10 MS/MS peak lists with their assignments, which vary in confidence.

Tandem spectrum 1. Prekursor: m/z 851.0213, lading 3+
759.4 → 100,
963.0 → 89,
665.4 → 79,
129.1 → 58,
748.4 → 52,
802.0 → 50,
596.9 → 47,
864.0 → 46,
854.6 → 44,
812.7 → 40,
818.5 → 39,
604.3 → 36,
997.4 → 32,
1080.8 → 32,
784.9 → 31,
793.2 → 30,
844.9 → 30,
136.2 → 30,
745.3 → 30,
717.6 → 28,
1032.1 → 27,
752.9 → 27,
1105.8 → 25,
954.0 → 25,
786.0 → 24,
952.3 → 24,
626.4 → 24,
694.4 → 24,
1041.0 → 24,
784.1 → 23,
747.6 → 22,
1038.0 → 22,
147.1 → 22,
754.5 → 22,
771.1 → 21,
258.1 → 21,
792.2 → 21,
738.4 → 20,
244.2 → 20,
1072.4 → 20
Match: not identified

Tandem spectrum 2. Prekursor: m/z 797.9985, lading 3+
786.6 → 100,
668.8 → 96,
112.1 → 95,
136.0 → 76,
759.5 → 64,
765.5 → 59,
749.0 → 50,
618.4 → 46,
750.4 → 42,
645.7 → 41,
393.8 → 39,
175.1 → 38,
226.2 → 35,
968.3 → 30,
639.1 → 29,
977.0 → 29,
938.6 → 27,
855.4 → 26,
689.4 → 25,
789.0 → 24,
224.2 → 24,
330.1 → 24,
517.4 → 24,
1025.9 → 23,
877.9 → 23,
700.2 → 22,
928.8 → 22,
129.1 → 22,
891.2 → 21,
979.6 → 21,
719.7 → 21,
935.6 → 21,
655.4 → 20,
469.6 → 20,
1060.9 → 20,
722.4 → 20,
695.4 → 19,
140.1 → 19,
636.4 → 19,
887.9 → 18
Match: no peptide assigned

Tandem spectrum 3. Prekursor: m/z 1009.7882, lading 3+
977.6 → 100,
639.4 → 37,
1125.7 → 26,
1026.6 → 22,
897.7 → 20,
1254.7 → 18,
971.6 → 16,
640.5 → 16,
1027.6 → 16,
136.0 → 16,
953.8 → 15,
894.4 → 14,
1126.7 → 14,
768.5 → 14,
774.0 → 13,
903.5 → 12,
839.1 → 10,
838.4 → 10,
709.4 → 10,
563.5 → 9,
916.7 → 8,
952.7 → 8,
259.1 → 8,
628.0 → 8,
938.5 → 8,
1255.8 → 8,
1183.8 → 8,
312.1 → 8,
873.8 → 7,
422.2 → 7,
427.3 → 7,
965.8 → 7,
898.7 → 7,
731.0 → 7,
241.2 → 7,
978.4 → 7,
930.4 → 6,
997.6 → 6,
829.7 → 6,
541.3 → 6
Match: no reliable match

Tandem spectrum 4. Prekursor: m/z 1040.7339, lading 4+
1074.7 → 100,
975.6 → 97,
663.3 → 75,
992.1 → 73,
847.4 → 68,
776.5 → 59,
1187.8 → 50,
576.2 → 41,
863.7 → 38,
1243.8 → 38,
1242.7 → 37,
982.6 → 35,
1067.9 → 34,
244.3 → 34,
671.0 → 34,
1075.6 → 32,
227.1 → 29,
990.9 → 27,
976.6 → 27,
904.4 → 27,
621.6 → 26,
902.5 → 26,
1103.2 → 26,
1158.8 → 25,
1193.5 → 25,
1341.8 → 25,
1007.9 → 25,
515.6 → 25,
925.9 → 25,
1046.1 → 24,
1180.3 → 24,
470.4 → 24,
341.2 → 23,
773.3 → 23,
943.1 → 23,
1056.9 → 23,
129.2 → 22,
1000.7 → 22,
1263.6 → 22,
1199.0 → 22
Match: not identified

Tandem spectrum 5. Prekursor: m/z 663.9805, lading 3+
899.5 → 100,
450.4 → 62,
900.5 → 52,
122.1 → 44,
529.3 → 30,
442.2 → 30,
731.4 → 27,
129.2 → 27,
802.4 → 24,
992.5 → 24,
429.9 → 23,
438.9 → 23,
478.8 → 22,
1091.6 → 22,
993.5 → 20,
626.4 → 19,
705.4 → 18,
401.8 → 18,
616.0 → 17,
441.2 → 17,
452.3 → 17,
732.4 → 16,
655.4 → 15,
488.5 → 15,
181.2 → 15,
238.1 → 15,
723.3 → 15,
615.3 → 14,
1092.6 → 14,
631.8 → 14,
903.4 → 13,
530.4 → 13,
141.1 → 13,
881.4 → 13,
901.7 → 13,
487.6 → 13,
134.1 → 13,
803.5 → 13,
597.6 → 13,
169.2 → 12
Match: no confident match

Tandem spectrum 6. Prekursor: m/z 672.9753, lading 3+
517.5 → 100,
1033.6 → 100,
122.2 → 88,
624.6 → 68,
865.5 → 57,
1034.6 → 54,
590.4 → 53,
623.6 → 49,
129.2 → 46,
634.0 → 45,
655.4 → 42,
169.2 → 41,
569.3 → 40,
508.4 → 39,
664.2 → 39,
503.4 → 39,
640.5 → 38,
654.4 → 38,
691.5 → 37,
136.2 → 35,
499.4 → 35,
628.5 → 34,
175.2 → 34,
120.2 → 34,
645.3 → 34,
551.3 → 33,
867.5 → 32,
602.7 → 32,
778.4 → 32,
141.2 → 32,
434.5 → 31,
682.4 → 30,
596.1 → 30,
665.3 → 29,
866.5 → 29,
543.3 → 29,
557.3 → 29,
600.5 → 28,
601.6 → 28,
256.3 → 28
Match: no reliable match

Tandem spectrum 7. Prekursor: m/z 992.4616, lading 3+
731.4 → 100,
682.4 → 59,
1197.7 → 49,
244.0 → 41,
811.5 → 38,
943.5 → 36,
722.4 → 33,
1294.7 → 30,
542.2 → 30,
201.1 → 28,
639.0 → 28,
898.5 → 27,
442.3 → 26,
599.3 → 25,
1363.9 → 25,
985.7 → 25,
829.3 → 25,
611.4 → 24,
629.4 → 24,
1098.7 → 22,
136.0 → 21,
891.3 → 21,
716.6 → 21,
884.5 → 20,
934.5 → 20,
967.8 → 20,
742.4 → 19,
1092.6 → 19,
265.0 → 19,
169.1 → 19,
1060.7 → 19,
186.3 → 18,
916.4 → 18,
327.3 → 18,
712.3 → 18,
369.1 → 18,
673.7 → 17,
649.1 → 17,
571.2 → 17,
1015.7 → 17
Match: no confident match

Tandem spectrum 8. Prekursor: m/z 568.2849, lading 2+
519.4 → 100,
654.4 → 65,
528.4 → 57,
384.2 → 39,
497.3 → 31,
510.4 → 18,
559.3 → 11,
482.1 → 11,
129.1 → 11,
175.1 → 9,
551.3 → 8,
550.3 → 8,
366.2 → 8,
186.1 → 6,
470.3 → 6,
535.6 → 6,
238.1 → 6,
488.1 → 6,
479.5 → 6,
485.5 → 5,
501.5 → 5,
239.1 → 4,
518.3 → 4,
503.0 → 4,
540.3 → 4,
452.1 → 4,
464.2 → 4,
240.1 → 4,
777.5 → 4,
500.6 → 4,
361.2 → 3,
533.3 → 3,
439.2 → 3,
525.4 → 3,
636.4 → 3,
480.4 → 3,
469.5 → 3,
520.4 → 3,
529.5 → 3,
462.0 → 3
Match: no reliable match

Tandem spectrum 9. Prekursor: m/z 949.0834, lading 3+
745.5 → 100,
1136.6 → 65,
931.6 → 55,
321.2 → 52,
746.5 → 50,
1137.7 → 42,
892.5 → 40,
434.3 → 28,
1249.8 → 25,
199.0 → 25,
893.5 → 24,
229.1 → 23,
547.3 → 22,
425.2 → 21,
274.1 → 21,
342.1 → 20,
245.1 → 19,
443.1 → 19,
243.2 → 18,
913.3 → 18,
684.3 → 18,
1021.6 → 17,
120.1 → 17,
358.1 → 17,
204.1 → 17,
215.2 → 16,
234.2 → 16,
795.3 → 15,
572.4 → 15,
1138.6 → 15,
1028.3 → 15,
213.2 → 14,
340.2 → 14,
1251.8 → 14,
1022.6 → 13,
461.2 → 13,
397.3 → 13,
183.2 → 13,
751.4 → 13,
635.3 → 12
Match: ETETFSDS[+79.9663]S[+79.9663]PIEIIDEFPTLISSK - 0.45; ETETFS[+79.9663]DSS[+79.9663]PIEIIDEFPTLISSK - 0.30; ETETFS[+79.9663]DS[+79.9663]SPIEIIDEFPTLISSK - 0.05
Too few site-determining ions to place the modification firmly.
Explained peaks under the best match: 120.1: imm F; 213.2: b2-H2O; 234.2: y2; 321.2: y3; 342.1: b3-H2O; 434.3: y4; 443.1: b4-H2O; 461.2: b4; 547.3: y5; 745.5: y7; 892.5: y8; 893.5: y8 M+1; 913.3: b15^2; 1021.6: y9; 1022.6: y9 M+1; 1136.6: y10; 1137.7: y10 M+1; 1249.8: y11

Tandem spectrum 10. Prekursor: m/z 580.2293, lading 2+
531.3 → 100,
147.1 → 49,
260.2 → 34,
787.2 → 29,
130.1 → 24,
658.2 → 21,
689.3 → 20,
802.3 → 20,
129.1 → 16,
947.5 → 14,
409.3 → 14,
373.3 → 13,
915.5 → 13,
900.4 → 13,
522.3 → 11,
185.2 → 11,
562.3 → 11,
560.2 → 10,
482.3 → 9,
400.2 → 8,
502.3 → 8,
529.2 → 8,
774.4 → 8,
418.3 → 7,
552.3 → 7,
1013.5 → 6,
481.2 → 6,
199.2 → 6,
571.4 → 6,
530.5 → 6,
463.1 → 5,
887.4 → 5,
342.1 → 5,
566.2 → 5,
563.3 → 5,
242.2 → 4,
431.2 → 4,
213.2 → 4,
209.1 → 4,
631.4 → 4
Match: SSS[+79.9663]EEDGQLK - 0.40; S[+79.9663]SSEEDGQLK - 0.35; SS[+79.9663]SEEDGQLK - 0.25
Too few site-determining ions to place the modification firmly.
Explained peaks under the best match: 129.1: y1-H2O; 130.1: y1-NH3; 147.1: y1 or a2; 242.2: y2-H2O; 260.2: y2; 342.1: b3; 373.3: b4-H3PO4; 502.3: b5-H3PO4; 531.3: prec-H3PO4^2; 560.2: y5; 571.4: prec-H2O^2; 689.3: y6; 802.3: b8-H3PO4; 887.4: y8-H3PO4; 900.4: b8; 915.5: b9-H3PO4; 1013.5: b9

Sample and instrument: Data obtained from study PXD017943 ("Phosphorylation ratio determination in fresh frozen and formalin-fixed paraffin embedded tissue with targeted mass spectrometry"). Species: Homo sapiens. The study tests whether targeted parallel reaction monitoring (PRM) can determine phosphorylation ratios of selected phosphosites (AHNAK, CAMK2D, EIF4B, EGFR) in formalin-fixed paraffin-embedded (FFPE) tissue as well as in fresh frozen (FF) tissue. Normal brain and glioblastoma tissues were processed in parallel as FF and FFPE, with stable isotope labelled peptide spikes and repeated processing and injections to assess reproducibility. Instrument of acquisition: Orbitrap Fusion Lumos. MS2 resolution: low (0.5 m/z tolerance).